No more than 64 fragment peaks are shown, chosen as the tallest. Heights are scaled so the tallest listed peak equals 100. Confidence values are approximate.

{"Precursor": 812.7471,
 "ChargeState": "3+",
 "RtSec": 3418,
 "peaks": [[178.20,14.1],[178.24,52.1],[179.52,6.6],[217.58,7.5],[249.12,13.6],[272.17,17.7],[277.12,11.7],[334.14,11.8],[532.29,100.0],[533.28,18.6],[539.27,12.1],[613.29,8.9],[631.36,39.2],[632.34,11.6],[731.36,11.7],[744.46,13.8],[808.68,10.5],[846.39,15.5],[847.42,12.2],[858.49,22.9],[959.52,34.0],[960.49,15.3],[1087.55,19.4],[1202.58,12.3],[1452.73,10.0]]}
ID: FEGALNVDINEFQTNLVPYPR (99%)
Mass error: +3.0 ppm | Intensity explained: 58% | Backbone bonds with an ion: 10 of 20 | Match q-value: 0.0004 | Residues whose order the peaks leave open: F1-E2, A4-V7, I9-E11, F12-Q13, N15-L16, P18-Y19, P20-R21
Identified fragments:
272.17 y2 +PR
532.29 y4 +PY
631.36 y5 +V
858.49 y7 +NL
959.52 y8 +T
277.12 b2 +FE
334.14 b3 +G
731.36 b7
846.39 b8 +D
1202.58 b11 +INE
249.12 a2

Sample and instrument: Sample organism: Pyropia haitanensis. Conditions of this sample: material: thalli; treatment: hydrated (control). Protease for the digest: trypsin. Fragmentation by HCD; spectra measured on Orbitrap Fusion Lumos.